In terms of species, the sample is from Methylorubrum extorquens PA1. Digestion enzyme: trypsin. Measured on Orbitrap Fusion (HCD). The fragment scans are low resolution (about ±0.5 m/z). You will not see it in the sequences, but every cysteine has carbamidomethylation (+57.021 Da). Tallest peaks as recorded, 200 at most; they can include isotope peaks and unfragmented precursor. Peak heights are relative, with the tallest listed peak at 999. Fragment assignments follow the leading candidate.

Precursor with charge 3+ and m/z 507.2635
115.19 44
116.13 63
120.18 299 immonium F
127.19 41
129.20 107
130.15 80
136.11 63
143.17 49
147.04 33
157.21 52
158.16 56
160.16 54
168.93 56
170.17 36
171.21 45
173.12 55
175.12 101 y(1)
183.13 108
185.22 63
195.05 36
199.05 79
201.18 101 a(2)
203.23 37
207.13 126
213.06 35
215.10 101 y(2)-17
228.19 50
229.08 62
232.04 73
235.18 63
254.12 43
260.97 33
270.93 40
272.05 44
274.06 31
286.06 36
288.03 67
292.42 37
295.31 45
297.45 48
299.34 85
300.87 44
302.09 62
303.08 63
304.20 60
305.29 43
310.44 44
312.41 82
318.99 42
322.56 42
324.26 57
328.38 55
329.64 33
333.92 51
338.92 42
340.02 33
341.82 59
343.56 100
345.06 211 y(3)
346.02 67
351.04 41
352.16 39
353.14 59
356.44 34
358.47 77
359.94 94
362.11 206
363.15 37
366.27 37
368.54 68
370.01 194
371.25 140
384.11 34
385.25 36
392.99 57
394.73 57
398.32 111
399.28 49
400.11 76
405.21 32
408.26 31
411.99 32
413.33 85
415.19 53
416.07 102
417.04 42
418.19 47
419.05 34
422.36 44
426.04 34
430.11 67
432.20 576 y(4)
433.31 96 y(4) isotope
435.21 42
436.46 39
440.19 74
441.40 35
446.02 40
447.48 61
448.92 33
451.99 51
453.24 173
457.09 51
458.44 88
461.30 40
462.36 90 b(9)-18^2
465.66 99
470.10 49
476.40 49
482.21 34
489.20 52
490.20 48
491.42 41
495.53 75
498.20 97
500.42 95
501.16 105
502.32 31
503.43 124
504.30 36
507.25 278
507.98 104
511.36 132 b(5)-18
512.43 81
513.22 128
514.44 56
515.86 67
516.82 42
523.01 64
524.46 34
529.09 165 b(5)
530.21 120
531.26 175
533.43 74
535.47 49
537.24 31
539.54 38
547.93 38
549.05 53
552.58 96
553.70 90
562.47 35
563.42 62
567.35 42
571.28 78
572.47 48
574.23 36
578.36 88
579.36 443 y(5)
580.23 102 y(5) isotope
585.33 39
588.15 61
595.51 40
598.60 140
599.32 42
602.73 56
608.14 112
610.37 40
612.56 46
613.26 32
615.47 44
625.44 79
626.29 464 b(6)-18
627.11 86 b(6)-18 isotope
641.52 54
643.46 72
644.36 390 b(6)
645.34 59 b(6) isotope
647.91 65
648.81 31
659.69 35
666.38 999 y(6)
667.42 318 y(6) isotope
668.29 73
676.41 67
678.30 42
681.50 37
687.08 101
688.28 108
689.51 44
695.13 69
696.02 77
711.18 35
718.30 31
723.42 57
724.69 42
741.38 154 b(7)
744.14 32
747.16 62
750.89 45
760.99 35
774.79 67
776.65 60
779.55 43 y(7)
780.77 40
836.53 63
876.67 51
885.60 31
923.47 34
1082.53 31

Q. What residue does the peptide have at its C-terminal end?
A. The residue is arginine (R).

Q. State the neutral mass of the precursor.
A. That works out to 1518.769 Da: (m/z − 1.00728) × 3.

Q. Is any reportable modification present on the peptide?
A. No.

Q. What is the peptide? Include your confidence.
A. EVKGDDPLSFSIGR
Confidence: 0.99

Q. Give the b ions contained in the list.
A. b5, b6 and b7.